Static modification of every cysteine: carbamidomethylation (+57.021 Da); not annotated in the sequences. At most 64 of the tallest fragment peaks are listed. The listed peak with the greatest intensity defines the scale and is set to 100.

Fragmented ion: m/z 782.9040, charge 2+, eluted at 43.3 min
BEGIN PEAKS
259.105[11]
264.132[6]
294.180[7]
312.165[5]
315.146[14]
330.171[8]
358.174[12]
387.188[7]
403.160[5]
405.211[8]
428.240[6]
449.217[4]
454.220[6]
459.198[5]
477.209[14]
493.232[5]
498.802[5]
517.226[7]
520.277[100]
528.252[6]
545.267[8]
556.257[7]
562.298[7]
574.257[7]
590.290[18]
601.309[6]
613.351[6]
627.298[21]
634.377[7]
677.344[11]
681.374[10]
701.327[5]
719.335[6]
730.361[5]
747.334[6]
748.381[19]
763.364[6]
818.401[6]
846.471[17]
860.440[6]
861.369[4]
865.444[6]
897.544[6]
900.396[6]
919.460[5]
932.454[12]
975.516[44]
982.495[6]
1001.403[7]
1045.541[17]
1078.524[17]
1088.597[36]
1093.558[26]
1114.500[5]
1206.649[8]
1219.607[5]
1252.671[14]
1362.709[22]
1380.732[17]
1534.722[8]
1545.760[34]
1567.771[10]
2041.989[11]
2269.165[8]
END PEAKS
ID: GQQYIEVNIPEFK
How sure: very strong
Mods: none
Monoisotopic mass: 1563.7933 Da
Explained intensity: 43%
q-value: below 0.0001
Protein match: Murein L,D-transpeptidase YcbB/YkuD (SAMN05444388_102545, A0A1M5JI62)
Taxon: Flavobacterium johnsoniae
Neutral mass: 1563.793 Da
Order not shown by the fragments: G1-Y4, P10-E11, F12-K13
Fragment annotation: {"y2+": 294.180, "y4+": 520.277, "y7+": 846.471, "y8+": 975.516, "y9+": 1088.597, "b4+": 477.209, "b5+": 590.290, "b6+": 719.335, "b7+": 818.401, "b8+": 932.454, "b9+": 1045.541, "y3-H2O+": 405.211, "y11-NH3+": 1362.709, "b4-H2O+": 459.198, "b6-H2O+": 701.327, "a4+": 449.217, "a5+": 562.298}

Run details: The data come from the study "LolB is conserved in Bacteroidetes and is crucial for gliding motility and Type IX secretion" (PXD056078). The analysed material came from Flavobacterium johnsoniae. Protease: trypsin. Instrument: timsTOF Pro.